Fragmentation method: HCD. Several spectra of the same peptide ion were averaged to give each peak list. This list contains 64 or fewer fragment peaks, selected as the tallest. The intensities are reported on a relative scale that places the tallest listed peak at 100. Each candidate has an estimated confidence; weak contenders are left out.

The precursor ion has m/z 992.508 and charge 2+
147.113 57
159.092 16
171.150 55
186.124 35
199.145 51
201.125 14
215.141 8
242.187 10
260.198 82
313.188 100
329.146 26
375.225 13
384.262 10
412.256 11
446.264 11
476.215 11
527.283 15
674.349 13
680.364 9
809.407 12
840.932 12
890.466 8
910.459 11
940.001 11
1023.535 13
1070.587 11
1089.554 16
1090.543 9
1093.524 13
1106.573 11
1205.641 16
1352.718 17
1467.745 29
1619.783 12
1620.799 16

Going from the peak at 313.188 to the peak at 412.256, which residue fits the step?
The spacing comes out at 99.068. That corresponds to valine (V), residue mass 99.068.

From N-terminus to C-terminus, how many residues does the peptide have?
Length: 17 residues.

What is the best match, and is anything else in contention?
VVNVDFVM[Carbamidomethyl]LTEYAADIK (almost certain, 99%)

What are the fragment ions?
y1: 147.113
a2: 171.150
b2: 199.145
int LT: 215.141
y2-H2O: 242.187
y2: 260.198
b3: 313.188
int NVD: 329.146
y3: 375.225
a4: 384.262
b4: 412.256
y4: 446.264
int NVDF: 476.215
b5: 527.283
b6: 674.349
y6: 680.364
y7: 809.407
y8: 910.459
y9: 1023.535

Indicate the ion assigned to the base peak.
For m/z 313.188, the assignment is b3: the first 3 residues (VVN), charge 1+.

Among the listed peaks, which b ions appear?
b2, b3, b4, b5 and b6.

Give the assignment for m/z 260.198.
You are looking at y2 at m/z 260.198, which corresponds to the last 2 residues (IK), charge 1+.

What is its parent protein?
2,3-bisphosphoglycerate-independent phosphoglycerate mutase (gpmI, P37689), residues 287 to 303.